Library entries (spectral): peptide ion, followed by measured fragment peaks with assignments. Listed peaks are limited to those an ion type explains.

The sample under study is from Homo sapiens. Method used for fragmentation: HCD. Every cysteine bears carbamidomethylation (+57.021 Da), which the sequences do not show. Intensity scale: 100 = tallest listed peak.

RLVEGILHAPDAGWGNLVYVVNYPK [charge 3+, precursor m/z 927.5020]
110.072,57 Imm-H
129.103,11 y1-18
136.076,25 Imm-Y
147.113,12 y1
226.155,12 y2-18
244.166,64 y2
284.124,12 internal-APD
407.229,19 y3
459.780,85 b8^2
495.299,68 b9^2
498.308,10 b4
521.273,21 y4
601.337,40 b11^2
620.341,22 y5
636.857,16 b12^2
640.416,10 a6
665.368,33 b13^2
668.413,27 b6
719.408,13 y6
753.499,20 a7
758.413,13 b14^2
781.494,100 b7
786.919,19 b15^2
843.937,42 b16^2
844.440,49 b16^2+i
882.475,42 y7
896.458,20 y16^2
896.963,27 y16^2+i
900.481,44 b17^2
918.553,51 b8
931.980,11 y17^2
932.478,14 y17^2+i
950.017,37 b18^2
961.596,31 a9
981.542,26 y8
989.589,84 b9
1000.503,9 y18^2
1031.551,20 b19^2
1032.050,29 b19^2+i
1081.081,13 b20^2
1081.584,23 b20^2+i
1094.636,12 y9
1187.643,13 b22^2
1265.690,31 y11
1451.765,10 y12
1508.790,11 y13
1509.785,13 y13+i
1791.916,25 y16
Assignment confidence: 0.99

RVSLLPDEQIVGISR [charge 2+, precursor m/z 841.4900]
157.110,6 y1-18
175.120,32 y1
245.126,13 y2-17
326.174,7 internal-LPD
341.219,24 internal-QIV
342.130,7 internal-PDE
439.268,12 b4-17
456.294,7 b4
514.307,12 y5-17
541.385,6 a5
552.354,7 b5-17
569.378,34 b5
764.430,22 b7-17
772.466,27 y7
781.459,97 b7
832.482,25 precursor-18^2
832.978,97 precursor-17^2
883.509,13 y8-18
901.514,100 y8
910.502,16 b8
1038.549,13 b9
1113.600,50 y10
1151.651,12 b10
1250.700,11 b11
1307.749,5 b12
1426.786,13 y13
1525.875,11 y14
Assignment confidence: 0.99